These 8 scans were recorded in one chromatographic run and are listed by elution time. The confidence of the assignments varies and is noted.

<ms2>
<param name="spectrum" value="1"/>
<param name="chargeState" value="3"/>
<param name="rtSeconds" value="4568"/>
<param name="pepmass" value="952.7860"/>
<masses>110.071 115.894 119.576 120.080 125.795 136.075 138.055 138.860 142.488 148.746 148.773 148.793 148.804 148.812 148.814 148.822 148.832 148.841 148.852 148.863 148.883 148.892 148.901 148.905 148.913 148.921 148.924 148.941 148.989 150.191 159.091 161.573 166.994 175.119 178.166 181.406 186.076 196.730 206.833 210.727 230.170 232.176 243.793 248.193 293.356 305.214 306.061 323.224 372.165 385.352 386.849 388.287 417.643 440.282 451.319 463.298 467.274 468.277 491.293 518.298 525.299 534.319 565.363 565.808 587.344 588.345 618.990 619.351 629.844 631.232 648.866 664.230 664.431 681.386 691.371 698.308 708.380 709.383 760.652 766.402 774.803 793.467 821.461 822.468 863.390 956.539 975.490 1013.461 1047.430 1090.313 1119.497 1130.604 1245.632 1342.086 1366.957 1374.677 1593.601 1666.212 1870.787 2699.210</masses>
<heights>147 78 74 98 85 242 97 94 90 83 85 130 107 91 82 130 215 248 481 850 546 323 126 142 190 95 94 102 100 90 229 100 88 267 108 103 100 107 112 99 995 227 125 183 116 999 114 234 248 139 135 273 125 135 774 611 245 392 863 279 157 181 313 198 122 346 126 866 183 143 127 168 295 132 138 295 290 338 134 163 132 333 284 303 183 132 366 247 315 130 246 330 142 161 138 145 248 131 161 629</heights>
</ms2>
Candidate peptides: none found
Precursor neutral mass: 2855.336 Da

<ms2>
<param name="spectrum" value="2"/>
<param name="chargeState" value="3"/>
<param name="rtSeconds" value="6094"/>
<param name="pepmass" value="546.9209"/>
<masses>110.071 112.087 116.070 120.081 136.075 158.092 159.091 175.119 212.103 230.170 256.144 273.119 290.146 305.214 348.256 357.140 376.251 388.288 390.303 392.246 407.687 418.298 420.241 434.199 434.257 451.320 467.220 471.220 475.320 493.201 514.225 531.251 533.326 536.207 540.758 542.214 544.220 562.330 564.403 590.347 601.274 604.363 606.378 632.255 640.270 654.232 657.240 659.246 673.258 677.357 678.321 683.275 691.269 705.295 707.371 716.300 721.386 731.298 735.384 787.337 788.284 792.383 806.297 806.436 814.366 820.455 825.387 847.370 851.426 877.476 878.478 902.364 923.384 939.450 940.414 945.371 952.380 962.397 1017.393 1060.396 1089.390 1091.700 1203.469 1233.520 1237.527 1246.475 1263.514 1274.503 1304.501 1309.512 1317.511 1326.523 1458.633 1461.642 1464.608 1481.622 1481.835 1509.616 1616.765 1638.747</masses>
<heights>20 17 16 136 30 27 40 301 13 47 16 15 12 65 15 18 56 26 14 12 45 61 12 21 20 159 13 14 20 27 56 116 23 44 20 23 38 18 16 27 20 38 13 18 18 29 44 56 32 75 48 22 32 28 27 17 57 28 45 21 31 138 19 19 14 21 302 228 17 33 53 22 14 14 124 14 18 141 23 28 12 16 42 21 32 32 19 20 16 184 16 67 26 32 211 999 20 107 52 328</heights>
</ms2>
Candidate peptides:
1. [TMTpro]-AWDDFFPGSDR, carrying a sodium ion in place of a proton (+21.982 Da) at an undetermined site, 90%
Taxon: Mus musculus
Precursor neutral mass: 1637.741 Da
Annotated peaks:
immonium R-NH3: 112.087
immonium F: 120.081
y1-NH3: 158.092
immonium W: 159.091
y1: 175.119
y2-NH3: 273.119
y2: 290.146
whole tag: 305.214
a1: 348.256
int(PGSD): 357.140
b1: 376.251
y4: 434.199
y5-NH3: 514.225
y5: 531.251
b2: 562.330
y10^2: 632.255
b3: 677.357
y6: 678.321
b4: 814.366
y7: 825.387
y8-NH3: 945.371
y8: 962.397
y9-NH3: 1060.396
y10-NH3: 1246.475
prec: 1638.747

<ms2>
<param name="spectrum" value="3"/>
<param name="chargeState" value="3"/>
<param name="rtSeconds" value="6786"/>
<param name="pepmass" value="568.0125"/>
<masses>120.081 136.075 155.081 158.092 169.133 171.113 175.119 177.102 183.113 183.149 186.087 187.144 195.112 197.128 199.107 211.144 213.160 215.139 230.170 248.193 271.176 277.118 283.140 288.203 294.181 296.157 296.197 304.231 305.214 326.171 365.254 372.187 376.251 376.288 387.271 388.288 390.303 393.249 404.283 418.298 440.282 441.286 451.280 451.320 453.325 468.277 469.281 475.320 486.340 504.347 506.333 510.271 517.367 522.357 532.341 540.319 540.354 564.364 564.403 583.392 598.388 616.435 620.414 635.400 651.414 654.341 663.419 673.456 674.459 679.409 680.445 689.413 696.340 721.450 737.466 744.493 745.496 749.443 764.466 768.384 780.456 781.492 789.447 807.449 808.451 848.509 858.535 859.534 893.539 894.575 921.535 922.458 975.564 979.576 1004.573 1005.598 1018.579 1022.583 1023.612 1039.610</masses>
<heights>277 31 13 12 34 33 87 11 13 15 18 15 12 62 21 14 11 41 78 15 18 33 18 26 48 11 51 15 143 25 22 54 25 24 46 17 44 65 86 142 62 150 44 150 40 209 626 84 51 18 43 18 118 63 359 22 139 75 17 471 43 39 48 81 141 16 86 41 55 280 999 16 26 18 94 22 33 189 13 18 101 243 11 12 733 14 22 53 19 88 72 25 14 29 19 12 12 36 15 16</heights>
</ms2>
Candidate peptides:
1. [TMTpro]-LGGFEITPPVVLR, 99%
Mods: a TMTpro tag on the N-terminus
Elemental formula: C74[13C]7H133N17[15N]2O20
Matched intensity: 61%
Taxon: Mus musculus
Precursor neutral mass: 1701.016 Da
Annotated peaks:
immonium F: 120.081
y1-NH3: 158.092
int(PV-CO): 169.133
int(TP-CO): 171.113
y1: 175.119
int(IT-CO): 187.144
int(PP): 195.112
int(PV): 197.128
int(TP): 199.107
int(VL): 213.160
int(IT): 215.139
y2-NH3: 271.176
int(FE): 277.118
y2: 288.203
int(PPV): 294.181
int(PVV): 296.197
whole tag: 305.214
y3: 387.271
a1: 390.303
int(PPVV): 393.249
b1: 418.298
b2: 475.320
y4: 486.340
a3: 504.347
int(PPVVL): 506.333
b3: 532.341
y5: 583.392
a4: 651.414
y6-NH3: 663.419
b4: 679.409
y6: 680.445
y7-NH3: 764.466
a5: 780.456
y7: 781.492
b5: 808.451
a6: 893.539
y8: 894.575
b6: 921.535
b7-H2O: 1004.573
b7: 1022.583
y9: 1023.612

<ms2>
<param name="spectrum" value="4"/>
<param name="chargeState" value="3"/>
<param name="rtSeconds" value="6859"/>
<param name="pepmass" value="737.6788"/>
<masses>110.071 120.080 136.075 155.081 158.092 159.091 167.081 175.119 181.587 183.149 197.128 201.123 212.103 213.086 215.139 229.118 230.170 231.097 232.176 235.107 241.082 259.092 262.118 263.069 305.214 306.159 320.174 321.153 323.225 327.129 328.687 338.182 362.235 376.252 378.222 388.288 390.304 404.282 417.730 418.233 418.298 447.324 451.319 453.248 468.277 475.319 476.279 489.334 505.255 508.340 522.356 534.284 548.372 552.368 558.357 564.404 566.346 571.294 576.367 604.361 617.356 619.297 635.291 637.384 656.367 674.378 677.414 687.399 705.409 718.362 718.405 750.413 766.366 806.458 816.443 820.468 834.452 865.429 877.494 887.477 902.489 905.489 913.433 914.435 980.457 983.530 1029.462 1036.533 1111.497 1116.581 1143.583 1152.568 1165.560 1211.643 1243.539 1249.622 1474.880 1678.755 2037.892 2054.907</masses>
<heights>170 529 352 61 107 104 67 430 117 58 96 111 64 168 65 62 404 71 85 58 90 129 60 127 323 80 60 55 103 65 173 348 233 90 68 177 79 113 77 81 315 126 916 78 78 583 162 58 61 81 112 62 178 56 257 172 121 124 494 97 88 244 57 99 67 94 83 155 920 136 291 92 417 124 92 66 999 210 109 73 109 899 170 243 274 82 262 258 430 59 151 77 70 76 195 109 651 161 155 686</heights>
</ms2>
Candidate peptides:
1. [TMTpro]-GITEEAMM[Oxidation]DFFNAQMR, 98%
Mods: a TMTpro tag on the N-terminus and oxidation on M8
Elemental formula: C88[13C]7H148N22[15N]2O30S3
Matched intensity: 44%
Taxon: Mus musculus
Precursor neutral mass: 2210.015 Da
Annotated peaks:
immonium F: 120.080
y1-NH3: 158.092
y1: 175.119
whole tag: 305.214
y2: 306.159
b1: 362.235
a2: 447.324
b2: 475.319
y4: 505.255
a3: 548.372
b3-H2O: 558.357
b3: 576.367
y5: 619.297
a4: 677.414
b4-H2O: 687.399
b4: 705.409
y6: 766.366
a5: 806.458
b5-H2O: 816.443
b5: 834.452
a6: 877.494
b6-H2O: 887.477
b6: 905.489
y7: 913.433
b7: 1036.533
y9-CH4SO: 1111.497
b8-H2O: 1165.560

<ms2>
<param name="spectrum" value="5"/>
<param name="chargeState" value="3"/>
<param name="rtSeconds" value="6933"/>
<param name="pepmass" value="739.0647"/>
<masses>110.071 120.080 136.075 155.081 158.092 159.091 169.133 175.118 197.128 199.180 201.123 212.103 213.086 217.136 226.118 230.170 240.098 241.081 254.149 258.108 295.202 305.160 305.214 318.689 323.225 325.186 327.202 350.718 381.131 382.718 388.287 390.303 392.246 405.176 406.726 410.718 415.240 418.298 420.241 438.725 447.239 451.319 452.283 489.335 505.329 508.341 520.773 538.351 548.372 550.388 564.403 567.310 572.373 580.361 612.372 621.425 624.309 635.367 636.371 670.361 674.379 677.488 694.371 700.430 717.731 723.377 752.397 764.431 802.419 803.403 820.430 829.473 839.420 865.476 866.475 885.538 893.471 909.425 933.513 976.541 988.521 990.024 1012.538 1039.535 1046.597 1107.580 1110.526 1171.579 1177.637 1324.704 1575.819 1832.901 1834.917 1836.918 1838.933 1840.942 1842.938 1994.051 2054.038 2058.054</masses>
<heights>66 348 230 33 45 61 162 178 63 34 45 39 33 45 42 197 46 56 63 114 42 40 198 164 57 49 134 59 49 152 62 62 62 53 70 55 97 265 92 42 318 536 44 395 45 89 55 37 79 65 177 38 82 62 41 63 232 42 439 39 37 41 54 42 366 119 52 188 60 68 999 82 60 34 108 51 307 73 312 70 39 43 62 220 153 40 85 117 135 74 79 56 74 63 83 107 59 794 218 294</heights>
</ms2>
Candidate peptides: unidentified
Precursor neutral mass: 2214.172 Da

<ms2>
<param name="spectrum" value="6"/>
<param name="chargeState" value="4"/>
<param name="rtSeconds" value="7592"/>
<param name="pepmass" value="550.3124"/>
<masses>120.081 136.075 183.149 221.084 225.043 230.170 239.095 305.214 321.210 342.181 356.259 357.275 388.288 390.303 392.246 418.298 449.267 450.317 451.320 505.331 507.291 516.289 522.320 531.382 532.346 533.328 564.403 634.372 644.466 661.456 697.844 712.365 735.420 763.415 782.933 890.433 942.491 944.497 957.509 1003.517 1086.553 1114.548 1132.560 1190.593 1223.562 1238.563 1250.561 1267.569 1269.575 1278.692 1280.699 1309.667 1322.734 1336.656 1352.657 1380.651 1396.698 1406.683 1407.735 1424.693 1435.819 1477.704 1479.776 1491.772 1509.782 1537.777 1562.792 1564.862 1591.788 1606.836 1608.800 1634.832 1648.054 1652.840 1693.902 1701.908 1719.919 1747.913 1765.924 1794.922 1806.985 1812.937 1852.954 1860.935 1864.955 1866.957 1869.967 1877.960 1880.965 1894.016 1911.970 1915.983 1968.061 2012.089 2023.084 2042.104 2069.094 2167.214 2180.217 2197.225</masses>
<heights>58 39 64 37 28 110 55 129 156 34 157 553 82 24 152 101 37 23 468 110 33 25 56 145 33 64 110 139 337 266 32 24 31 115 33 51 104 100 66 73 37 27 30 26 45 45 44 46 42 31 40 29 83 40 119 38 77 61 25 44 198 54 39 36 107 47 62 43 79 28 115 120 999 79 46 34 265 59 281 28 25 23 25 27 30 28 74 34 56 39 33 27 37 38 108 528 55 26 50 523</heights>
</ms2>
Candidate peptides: no reliable match
Precursor neutral mass: 2197.220 Da

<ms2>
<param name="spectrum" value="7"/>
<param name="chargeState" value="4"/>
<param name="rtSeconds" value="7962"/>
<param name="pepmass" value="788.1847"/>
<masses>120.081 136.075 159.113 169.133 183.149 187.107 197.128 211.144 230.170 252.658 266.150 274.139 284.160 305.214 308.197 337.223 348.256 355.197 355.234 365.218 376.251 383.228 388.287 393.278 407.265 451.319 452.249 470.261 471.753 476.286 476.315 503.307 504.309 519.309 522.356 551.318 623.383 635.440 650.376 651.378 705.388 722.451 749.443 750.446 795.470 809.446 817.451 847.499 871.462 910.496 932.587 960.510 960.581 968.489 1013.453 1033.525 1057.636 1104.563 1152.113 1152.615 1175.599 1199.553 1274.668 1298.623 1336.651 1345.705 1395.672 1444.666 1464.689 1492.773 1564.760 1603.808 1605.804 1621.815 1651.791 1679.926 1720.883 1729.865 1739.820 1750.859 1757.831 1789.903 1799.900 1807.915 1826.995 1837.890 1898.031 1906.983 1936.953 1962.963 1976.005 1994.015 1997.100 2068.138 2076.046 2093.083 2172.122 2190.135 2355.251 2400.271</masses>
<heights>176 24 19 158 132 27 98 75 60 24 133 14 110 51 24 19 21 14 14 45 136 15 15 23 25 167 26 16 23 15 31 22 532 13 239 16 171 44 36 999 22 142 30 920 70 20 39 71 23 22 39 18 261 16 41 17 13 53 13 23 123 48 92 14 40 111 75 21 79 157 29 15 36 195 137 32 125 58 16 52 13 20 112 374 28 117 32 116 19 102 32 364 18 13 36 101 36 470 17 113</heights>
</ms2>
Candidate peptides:
1. [TMTpro]-AQFVPLPVSVSVEFAVAATDC[Carbamidomethyl]IAK[TMTpro] with a sodium ion in place of a proton (+21.982 Da); the site is not settled, 90%
Taxon: Bos taurus
Precursor neutral mass: 3148.710 Da
Annotated peaks:
immonium F: 120.081
int(VS-CO): 159.113
int(VP-CO): 169.133
int(PL-CO): 183.149
int(VS): 187.107
int(VP): 197.128
int(PL): 211.144
int(PVS-H2O): 266.150
int(SVS): 274.139
int(PVS): 284.160
whole tag: 305.214
int(PLP): 308.197
a1: 348.256
b1: 376.251
int(PVSV): 383.228
int(VPLP): 407.265
y1: 451.319
int(PVSVS): 470.261
a2: 476.315
b2: 504.309
y2: 522.356
a3: 623.383
y3: 635.440
b3: 651.378
a4: 722.451
b4: 750.446
y4: 795.470
b5: 847.499
a6: 932.587
b6: 960.581
y6: 1033.525
b7: 1057.636
y7: 1104.563
y19^2: 1152.113
y19^2 13C: 1152.615
y8: 1175.599
y9: 1274.668
y10: 1345.705
y11: 1492.773
y12-H2O: 1603.808
y12: 1621.815
y13: 1720.883
y14-H2O: 1789.903
y14: 1807.915
y15: 1906.983
y16-H2O: 1976.005
y16: 1994.015
y17-NH3: 2076.046
y17: 2093.083
y18-H2O: 2172.122
y18: 2190.135
b20: 2355.251
y20: 2400.271

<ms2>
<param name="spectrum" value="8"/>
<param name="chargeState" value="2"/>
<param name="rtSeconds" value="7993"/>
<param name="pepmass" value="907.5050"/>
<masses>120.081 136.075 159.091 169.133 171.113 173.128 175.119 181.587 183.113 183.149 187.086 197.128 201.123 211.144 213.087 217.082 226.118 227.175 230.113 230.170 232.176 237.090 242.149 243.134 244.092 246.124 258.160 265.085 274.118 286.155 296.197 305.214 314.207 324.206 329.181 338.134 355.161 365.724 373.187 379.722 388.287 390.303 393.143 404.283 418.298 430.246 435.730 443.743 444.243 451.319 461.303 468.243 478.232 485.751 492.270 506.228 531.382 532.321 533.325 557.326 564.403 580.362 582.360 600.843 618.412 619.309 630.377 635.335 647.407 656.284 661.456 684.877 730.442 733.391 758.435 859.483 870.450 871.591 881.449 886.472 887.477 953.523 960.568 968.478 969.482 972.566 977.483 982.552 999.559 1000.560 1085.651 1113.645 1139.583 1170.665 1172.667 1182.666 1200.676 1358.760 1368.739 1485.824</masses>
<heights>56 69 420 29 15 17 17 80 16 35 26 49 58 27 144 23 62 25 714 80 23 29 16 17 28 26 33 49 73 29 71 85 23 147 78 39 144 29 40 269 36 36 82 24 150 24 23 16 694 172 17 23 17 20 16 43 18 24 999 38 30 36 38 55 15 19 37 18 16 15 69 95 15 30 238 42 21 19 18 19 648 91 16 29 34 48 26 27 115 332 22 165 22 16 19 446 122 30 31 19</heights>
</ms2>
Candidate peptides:
1. [TMTpro]-LDPQELLSWVVPN, 99%
Mods: a TMTpro tag on the N-terminus
Elemental formula: C78[13C]7H133N17[15N]2O24
Matched intensity: 63%
Taxon: Mus musculus
Precursor neutral mass: 1812.995 Da
Annotated peaks:
immonium W: 159.091
int(VP-CO): 169.133
int(LS-CO): 173.128
int(LS-H2O): 183.113
int(VP): 197.128
int(LS): 201.123
y2-NH3: 213.087
int(PQ): 226.118
int(LL): 227.175
y2: 230.113
int(EL): 243.134
int(SW-CO): 246.124
int(WV-CO): 258.160
int(SW): 274.118
int(WV): 286.155
int(VVP): 296.197
whole tag: 305.214
int(LLS): 314.207
y3: 329.181
int(PQE): 355.161
int(SWV): 373.187
a1: 390.303
b1: 418.298
int(PQEL): 468.243
b2: 533.325
b3: 630.377
a4: 730.442
b4: 758.435
a5: 859.483
b5-NH3: 870.450
b5: 887.477
a6: 972.566
b6-H2O: 982.552
b6: 1000.560
a7: 1085.651
b7: 1113.645
b8-H2O: 1182.666
b8: 1200.676
b9-H2O: 1368.739
b10: 1485.824

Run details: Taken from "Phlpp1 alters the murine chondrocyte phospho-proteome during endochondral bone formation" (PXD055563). Sample source (organism): Mus musculus. Recorded for this sample: material: chondrocytes; extract: total protein (unenriched); fraction: 04. The proteins were cleaved with trypsin. Spectra were acquired on Orbitrap Fusion Lumos.